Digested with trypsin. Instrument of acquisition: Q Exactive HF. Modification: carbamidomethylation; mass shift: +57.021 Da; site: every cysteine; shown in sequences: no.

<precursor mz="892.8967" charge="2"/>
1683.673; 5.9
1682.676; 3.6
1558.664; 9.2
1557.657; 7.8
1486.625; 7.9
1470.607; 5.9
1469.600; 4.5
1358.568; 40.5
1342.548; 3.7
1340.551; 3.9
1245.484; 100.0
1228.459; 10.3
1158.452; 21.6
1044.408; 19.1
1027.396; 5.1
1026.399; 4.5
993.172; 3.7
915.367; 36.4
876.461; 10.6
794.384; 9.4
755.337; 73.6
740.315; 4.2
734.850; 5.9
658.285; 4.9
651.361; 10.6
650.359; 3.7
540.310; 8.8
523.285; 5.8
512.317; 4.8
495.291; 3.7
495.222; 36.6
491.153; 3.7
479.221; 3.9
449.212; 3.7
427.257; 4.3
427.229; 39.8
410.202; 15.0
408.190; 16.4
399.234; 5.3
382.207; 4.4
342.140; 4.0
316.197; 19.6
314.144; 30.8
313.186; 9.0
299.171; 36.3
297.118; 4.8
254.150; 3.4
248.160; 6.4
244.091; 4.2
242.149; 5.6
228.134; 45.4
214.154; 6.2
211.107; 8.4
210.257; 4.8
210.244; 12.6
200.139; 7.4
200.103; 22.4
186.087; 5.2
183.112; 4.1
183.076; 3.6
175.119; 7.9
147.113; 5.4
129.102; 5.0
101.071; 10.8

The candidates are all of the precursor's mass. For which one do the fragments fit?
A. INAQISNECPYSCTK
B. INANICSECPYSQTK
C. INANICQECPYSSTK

Option A.

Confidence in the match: 0.99
Assigned peaks:
ion	m/z
y1	147.113
y2	248.160
y3	408.190
y4	495.222
y5	658.285
y6	755.337
y7	915.367
y8	1044.408
y9	1158.452
y10	1245.484
y11	1358.568
y12	1486.625
y13	1557.657
b2	228.134
b3	299.171
b4	427.229
b5	540.310
y1-18	129.102
y8-18	1026.399
y10-17	1228.459
y11-18	1340.551
y12-17	1469.600
b2-17	211.107
b4-17	410.202
b5-17	523.285
a2	200.139
a4	399.234
a5	512.317
int NA	186.087
int AQ	200.103
int QI-28	214.154
int QI	242.149
int NE	244.091
int AQI	313.186
int NAQ	314.144
int SNEC	491.153
imm(Q)	101.071
y8-18 M+1	1027.396
y12-17 M+1	1470.607
y13 M+1	1558.664